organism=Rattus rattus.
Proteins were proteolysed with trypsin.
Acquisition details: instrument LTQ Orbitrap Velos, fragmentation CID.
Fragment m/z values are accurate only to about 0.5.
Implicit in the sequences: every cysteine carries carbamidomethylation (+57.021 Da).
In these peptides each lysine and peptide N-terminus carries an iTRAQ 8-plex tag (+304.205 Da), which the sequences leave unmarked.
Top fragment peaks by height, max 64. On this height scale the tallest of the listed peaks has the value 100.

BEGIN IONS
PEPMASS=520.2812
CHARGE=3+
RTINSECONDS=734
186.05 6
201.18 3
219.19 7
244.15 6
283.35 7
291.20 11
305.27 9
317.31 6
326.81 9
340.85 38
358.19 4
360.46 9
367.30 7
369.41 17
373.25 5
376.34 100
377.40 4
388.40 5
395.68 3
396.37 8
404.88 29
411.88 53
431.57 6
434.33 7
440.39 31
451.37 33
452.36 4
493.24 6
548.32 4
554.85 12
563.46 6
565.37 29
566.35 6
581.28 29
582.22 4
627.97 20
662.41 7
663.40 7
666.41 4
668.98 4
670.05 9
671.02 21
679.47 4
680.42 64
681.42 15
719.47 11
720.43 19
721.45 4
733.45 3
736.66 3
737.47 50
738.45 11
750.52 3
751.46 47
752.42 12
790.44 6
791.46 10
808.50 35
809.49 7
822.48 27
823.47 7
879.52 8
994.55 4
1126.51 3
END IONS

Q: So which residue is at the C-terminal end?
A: Lysine (K).

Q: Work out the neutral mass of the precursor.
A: 1557.822 Da, i.e. (m/z − 1.00728) × 3.

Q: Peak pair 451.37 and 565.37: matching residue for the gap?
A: The two peaks differ by 114.00; this matches asparagine (N), residue mass 114.04.

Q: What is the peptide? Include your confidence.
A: EM[+15.9949]VAAGDNK (0.99)

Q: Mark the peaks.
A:
| m/z | ion |
|---|---|
| 283.35 | y2^2 |
| 291.20 | b2^2 |
| 340.85 | y3^2 or b3^2 |
| 360.46 | y4-H2O^2 |
| 367.30 | b4-H2O^2 |
| 369.41 | y4^2 |
| 376.34 | b4^2 |
| 404.88 | y5^2 |
| 411.88 | b5^2 |
| 440.39 | b6^2 or y6^2 |
| 451.37 | y1 |
| 452.36 | y1 iso1 |
| 565.37 | y2 |
| 566.35 | y2 iso1 |
| 581.28 | b2 |
| 582.22 | b2 iso1 |
| 680.42 | y3 or b3 |
| 719.47 | y4-H2O |
| 720.43 | y4-NH3 |
| 721.45 | y4-NH3 iso1 |
| 733.45 | b4-H2O |
| 737.47 | y4 |
| 738.45 | y4 iso1 |
| 751.46 | b4 |
| 752.42 | b4 iso1 |
| 790.44 | y5-H2O |
| 791.46 | y5-NH3 |
| 808.50 | y5 |
| 809.49 | y5 iso1 |
| 822.48 | b5 |
| 823.47 | b5 iso1 |
| 879.52 | y6 or b6 |
| 994.55 | b7 |